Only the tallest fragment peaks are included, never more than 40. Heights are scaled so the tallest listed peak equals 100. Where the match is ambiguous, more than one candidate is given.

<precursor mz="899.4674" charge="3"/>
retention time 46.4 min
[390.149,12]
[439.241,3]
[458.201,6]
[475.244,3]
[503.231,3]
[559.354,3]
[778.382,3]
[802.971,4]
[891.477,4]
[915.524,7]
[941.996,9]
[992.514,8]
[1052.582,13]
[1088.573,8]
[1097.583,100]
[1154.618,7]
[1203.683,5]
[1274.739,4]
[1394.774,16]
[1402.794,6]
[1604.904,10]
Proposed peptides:
  M(ox)GNALPLTDM(diox)PLGTAIHNIEITLGR (weak, 40%)
Neutral mass: 2695.380 Da
Peak labels: 390.15 = b4; 503.23 = b5; 559.35 = y5; 802.97 = y15(2+); 915.52 = y8; 942.00 = y17(2+); 992.51 = y18(2+); 1052.58 = y9; 1088.57 = y20-H2O(2+); 1097.58 = y20(2+); 1394.77 = y13; 1604.90 = y15

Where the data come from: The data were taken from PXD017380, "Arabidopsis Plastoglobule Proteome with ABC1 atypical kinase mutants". The sample comes from Arabidopsis thaliana. Proteins were proteolysed with trypsin. Mass spectrometer: Q Exactive.